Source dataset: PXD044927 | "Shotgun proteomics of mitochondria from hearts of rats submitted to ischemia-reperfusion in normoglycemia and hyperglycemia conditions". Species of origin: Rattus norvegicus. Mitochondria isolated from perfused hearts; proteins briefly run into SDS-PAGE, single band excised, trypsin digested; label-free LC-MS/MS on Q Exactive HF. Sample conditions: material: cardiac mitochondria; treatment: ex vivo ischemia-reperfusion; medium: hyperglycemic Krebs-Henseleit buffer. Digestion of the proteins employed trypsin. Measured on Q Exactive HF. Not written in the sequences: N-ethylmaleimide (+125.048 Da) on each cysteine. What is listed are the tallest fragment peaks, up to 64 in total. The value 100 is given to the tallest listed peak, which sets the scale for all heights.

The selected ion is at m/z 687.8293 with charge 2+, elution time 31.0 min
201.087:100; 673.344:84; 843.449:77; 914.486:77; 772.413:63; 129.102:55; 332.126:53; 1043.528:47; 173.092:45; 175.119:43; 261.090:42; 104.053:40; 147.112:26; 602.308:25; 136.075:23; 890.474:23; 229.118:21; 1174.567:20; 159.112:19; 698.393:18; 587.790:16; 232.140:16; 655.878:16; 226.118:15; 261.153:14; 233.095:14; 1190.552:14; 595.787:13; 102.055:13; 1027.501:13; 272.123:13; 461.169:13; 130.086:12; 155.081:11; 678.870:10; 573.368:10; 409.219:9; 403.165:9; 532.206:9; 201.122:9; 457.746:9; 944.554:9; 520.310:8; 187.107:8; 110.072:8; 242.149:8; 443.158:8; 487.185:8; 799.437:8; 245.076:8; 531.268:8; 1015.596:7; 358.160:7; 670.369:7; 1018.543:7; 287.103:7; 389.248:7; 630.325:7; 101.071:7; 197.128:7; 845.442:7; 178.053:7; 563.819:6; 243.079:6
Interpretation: AEMEAAVAACKR
Estimated probability: 99%
Elemental formula: C56H95N17O19S2; Calculated mass: 1373.6432 Da; Mass error: +0.6 ppm; Share of listed intensity explained: 63%; Cleavages seen: 9 of 11; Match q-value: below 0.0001; Species: Rattus norvegicus; Order not fixed by the main ion series: A1-E2, C10-K11
Ion assignments: 175.119: y1, 531.268: y3, 602.308: y4, 673.344: y5, 772.413: y6, 843.449: y7, 914.486: y8, 457.746: y8^2+, 1043.528: y9, 1174.567: y10, 587.790: y10^2+, 201.087: b2, 332.126: b3, 461.169: b4, 532.206: b5, 443.158: b4-18, 173.092: a2, 233.095: int EM-28, 242.149: int AAV, 243.079: int EM-18, 261.090: int EM, 272.123: int EAA, 403.165: int MEAA, 102.055: E immonium, 104.053: M immonium
Probably mixed in: LDEAEQLALKGGK, charge 2, m/z 686.38; its peaks: 147.112: y1, 229.118: b2, 261.153: y3, 358.160: b3, 389.248: y4, 573.368: y6